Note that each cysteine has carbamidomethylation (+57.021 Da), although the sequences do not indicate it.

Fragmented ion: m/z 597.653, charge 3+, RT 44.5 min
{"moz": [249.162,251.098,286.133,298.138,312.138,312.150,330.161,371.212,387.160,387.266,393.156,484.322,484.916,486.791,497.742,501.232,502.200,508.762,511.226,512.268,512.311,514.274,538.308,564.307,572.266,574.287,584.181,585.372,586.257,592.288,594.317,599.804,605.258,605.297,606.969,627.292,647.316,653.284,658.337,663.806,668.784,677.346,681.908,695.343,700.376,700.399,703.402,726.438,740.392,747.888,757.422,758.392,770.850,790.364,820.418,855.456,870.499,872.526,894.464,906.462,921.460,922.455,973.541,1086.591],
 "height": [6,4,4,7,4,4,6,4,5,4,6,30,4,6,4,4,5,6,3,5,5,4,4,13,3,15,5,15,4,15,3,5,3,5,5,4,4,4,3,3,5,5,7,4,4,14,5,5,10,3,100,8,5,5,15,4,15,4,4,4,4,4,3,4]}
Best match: IYDSIIDTIGDTPLVR
Confidence: near certain, 99%
Modifications: none; Calculated mass: 1789.9462 Da; Protein: cysteine synthase (CCNA_03740, A0A0H3CE62); Protein positions: 21-36; Protein's organism: Caulobacter vibrioides
Fragment ions:
  757.42 y7
  484.32 y4
  585.37 y5
  574.29 b5-H2O
  820.42 b7
  870.50 y8
  592.29 b5
  700.40 y6
  564.31 a5
  740.39 y7-NH3
  249.16 a2
  1086.59 y10
  387.27 y3
  922.46 b8 13C
  921.46 b8

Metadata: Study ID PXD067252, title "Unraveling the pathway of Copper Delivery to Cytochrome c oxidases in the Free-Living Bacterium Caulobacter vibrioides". The sample was prepared from Caulobacter vibrioides NA1000. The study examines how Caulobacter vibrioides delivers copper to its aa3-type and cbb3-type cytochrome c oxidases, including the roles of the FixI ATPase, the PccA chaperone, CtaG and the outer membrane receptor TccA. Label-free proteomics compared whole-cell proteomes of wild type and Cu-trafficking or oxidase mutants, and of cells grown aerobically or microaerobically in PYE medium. Conditions of this sample: strain: NA1000; material: whole cells. Enzymatic digestion was performed using trypsin. Spectra were acquired on timsTOF Pro.